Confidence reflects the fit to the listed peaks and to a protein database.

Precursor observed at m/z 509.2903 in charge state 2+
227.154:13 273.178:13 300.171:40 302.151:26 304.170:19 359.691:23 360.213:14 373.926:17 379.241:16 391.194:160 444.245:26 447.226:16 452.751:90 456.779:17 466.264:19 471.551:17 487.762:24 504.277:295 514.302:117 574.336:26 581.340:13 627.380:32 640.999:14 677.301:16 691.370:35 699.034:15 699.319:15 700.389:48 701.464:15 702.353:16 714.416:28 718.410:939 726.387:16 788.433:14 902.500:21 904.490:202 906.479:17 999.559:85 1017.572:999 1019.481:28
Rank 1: LWK[hydroxyisobutyryl]ISER (confidence 0.90)
Modified residues: hydroxyisobutyrylation on K3
Calculated mass: 1016.5655 Da
Precursor mass error: +0.6 ppm
Explained intensity: 82%
Bonds covered: 5 of 6
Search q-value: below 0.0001
Fragment annotation: 300.171: b2 | 391.194: y3 | 452.751: y6++ | 504.277: y4 | 514.302: b3 | 627.380: b4 | 714.416: b5 | 718.410: y5 | 904.490: y6 | 1017.572: p

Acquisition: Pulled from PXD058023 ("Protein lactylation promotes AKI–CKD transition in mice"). The material is from Mus musculus. Digestion: trypsin. Data acquired on timsTOF Pro. Note that fragments of known charge are reported as if singly charged.